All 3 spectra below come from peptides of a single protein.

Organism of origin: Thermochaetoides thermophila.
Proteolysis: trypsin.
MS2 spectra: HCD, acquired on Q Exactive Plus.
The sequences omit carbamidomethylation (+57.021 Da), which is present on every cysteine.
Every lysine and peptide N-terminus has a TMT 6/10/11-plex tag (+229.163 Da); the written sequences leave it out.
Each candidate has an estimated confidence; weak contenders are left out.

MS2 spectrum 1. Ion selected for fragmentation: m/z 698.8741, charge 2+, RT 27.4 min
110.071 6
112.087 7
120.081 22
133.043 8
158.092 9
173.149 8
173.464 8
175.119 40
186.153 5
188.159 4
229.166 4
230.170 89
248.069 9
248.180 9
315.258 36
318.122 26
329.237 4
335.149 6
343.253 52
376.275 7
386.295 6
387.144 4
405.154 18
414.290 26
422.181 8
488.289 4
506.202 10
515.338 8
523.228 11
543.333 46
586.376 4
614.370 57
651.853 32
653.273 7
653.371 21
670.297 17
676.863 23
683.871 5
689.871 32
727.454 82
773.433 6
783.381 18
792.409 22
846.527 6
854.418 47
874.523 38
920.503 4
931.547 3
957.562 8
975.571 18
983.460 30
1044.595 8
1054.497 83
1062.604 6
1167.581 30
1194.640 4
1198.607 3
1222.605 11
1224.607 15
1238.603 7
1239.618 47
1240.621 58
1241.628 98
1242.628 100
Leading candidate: LAEALFTSCR
Probability: 0.99
Marked peaks:
175.119,y1
335.149,y2
422.181,y3
523.228,y4
670.297,y5
783.381,y6
854.418,y7
983.460,y8
1054.497,y9
343.253,b1
414.290,b2
543.333,b3
614.370,b4
727.454,b5
874.523,b6
975.571,b7
1062.604,b8
158.092,y1-NH3
318.122,y2-NH3
405.154,y3-NH3
506.202,y4-NH3
653.273,y5-NH3
957.562,b7-H2O
1044.595,b8-H2O
315.258,a1
386.295,a2
515.338,a3
586.376,a4
846.527,a6
689.871,precursor-H2O++
248.069,internal SC
112.087,immonium R-NH3
120.081,immonium F
133.043,immonium C(cam)
230.170,intact tag

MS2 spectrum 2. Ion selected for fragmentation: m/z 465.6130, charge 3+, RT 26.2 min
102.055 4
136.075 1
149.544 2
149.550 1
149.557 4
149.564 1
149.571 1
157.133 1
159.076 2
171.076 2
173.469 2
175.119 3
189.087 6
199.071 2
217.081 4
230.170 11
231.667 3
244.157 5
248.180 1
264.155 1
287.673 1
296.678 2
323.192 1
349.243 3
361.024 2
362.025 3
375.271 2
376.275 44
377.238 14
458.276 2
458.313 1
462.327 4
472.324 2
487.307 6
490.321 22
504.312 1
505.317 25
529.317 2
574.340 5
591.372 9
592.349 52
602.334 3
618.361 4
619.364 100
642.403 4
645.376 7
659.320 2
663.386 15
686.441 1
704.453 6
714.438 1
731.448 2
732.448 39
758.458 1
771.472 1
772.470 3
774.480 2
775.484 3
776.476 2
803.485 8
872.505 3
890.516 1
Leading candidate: FIELASEK
Probability: 0.99
Marked peaks:
376.275,y1
505.317,y2
592.349,y3
296.678,y3++
663.386,y4
776.476,y5
377.238,b1
490.321,b2
619.364,b3
732.448,b4
803.485,b5
890.516,b6
487.307,y2-H2O
244.157,y2-H2O++
574.340,y3-H2O
287.673,y3-H2O++
645.376,y4-H2O
323.192,y4-H2O++
758.458,y5-H2O
714.438,b4-H2O
872.505,b6-H2O
349.243,a1
462.327,a2
591.372,a3
704.453,a4
775.484,a5
159.076,internal AS
189.087,internal SE-CO
199.071,internal SE-H2O
217.081,internal SE
102.055,immonium E
230.170,intact tag

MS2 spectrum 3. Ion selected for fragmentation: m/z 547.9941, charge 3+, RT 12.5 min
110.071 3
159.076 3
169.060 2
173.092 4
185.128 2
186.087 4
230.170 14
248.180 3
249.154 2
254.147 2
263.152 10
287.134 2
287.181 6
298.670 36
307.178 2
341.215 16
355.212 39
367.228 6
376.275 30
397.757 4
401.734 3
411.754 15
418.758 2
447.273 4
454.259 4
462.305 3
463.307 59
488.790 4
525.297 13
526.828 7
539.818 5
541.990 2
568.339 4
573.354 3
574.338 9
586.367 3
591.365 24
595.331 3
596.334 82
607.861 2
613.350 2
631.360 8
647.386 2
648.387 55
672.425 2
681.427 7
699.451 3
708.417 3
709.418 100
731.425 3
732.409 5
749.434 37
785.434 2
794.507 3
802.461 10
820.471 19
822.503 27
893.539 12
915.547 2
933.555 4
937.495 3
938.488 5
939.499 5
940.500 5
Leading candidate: HSAALLATGQSK
Probability: 0.99
Marked peaks:
376.275,y1
463.307,y2
591.365,y3
648.387,y4
749.434,y5
820.471,y6
933.555,y7
367.228,b1
454.259,b2
525.297,b3
263.152,b3++
596.334,b4
298.670,b4++
709.418,b5
355.212,b5++
822.503,b6
411.754,b6++
893.539,b7
447.273,b7++
573.354,y3-H2O
574.338,y3-NH3
287.181,y3-H2O++
631.360,y4-NH3
731.425,y5-H2O
732.409,y5-NH3
802.461,y6-H2O
401.734,y6-H2O++
915.547,y7-H2O
254.147,b3-H2O++
488.790,b8-H2O++
568.339,a4
681.427,a5
794.507,a6
541.990,precursor-H2O+++
159.076,internal SA
173.092,internal AT
185.128,internal AL
186.087,internal GQ
287.134,internal TGQ
110.071,immonium H
230.170,intact tag

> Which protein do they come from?
Eukaryotic translation initiation factor 3 subunit A (TIF32, G0SHB1, Chaetomium thermophilum).

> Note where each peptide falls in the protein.
FIELASEK (95-102), HSAALLATGQSK (312-323), LAEALFTSCR (559-568).

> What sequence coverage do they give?
30 of the 1086 residues, or 3%.